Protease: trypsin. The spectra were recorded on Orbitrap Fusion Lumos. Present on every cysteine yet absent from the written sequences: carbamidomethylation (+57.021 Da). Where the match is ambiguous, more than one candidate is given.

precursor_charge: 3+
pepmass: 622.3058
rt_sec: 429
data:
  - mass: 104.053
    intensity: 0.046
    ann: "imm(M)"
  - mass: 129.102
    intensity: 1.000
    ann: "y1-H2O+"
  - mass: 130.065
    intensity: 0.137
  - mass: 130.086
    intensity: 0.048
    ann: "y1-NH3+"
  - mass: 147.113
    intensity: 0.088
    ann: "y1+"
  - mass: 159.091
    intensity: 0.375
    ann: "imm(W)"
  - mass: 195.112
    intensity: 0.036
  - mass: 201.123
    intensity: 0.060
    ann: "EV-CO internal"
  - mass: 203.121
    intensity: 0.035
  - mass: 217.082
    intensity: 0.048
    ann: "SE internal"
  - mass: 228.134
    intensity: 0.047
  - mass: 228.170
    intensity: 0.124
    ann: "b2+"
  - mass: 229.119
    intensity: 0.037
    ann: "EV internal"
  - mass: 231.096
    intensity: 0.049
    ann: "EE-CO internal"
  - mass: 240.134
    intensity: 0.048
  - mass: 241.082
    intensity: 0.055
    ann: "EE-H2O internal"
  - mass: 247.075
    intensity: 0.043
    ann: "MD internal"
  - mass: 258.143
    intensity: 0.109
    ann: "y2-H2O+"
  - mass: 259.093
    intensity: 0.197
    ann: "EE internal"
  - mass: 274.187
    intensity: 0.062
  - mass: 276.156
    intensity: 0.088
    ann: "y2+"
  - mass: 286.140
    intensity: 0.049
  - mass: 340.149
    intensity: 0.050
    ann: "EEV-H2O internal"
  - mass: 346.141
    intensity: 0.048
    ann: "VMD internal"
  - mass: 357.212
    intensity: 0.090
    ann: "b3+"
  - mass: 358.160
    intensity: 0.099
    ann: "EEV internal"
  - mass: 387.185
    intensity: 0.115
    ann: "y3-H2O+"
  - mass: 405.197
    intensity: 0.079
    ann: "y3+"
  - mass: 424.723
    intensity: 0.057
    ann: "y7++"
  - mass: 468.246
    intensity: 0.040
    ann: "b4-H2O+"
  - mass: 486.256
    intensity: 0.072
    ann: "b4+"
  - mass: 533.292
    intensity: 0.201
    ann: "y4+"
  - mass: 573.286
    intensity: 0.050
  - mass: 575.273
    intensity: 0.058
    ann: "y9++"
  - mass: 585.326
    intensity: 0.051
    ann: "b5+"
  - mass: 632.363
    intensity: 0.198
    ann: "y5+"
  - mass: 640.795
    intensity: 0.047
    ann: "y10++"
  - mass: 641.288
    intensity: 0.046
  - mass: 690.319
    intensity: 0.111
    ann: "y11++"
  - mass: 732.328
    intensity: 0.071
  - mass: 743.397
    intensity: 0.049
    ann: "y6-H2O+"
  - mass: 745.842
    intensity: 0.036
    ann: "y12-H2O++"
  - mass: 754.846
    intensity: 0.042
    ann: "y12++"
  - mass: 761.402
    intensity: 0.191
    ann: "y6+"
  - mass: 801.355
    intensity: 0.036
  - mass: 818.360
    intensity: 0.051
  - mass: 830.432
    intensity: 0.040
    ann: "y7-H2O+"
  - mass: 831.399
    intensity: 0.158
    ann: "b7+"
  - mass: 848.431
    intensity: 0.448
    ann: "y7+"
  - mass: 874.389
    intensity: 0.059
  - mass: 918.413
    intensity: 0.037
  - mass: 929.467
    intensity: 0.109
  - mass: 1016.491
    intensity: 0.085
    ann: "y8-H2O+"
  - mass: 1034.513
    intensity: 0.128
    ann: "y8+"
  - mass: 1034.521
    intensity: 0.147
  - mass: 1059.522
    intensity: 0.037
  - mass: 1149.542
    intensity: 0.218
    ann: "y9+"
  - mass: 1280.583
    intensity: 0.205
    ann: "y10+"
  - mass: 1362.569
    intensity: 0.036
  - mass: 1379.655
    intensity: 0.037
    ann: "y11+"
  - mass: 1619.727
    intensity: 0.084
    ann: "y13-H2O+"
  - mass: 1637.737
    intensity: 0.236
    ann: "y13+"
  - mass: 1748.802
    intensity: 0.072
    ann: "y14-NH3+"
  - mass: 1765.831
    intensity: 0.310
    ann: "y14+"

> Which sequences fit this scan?
VKEEVMDWSEVKEEK
Probability: 99%
Also possible: none found

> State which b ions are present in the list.
b2, b3, b4, b5 and b7.

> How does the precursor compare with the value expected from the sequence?
Computed m/z 622.3048, giving +1.7 ppm error.

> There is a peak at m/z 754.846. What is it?
The annotation at m/z 754.846 is y12++, which stands for the last 12 residues (EVMDWSEVKEEK), charge 2+.

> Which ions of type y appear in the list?
y1, y2, y3, y4, y5, y6, y7, y8, y9, y10, y11, y12, y13 and y14.